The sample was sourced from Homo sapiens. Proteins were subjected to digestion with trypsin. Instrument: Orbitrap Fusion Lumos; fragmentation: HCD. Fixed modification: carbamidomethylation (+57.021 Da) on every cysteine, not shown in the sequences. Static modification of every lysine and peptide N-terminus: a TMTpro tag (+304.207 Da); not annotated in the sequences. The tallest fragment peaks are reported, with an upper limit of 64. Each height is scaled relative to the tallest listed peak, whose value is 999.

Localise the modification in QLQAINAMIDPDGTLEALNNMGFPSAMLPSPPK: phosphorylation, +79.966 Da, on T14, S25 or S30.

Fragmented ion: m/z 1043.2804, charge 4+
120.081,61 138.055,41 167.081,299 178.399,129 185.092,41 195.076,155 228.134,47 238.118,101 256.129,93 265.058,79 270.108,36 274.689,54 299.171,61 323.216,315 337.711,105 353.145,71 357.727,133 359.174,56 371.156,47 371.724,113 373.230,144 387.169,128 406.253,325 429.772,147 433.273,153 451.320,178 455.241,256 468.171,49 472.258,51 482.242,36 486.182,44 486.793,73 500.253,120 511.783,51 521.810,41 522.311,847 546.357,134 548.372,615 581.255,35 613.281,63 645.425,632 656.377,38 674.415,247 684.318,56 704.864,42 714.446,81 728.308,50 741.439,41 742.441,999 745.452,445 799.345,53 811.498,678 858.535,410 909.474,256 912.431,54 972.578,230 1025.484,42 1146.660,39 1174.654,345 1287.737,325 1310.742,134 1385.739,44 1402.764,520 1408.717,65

The site of modification is S30; the peptide is QLQAINAMIDPDGTLEALNNMGFPSAMLPS(ph)PPK. The ion evidence from y5++ at 455.241, y6++ at 511.783 and y5 at 909.474 matches a modified S30 and not a modification on S25. Placement on S30 fits y5++ at 455.241, y5 at 909.474 and y10 at 1408.717; placement on T14 does not.

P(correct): 0.99
Assignments:
  451.320 y1
  548.372 y2
  274.689 y2++
  645.425 y3
  323.216 y3++
  909.474 y5
  455.241 y5++
  511.783 y6++
  1408.717 y10
  704.864 y10++
  433.273 b1
  546.357 b2
  674.415 b3
  745.452 b4
  858.535 b5
  972.578 b6
  1174.654 b8
  1287.737 b9
  1402.764 b10
  714.446 y4-H3PO4
  357.727 y4-H3PO4++
  811.498 y5-H3PO4
  406.253 y5-H3PO4++
  1310.742 y10-H3PO4
  1385.739 b10-NH3
  1146.660 a8
  167.081 internal PS-H2O
  185.092 internal PS
  228.134 internal IN
  238.118 internal PSA-H2O
  256.129 internal PSA
  265.058 internal PS(ph)
  270.108 internal PDG
  299.171 internal AIN
  371.156 internal PDGT
  387.169 internal PSAM
  500.253 internal PSAML
  613.281 internal PDGTLE
  120.081 imm(F)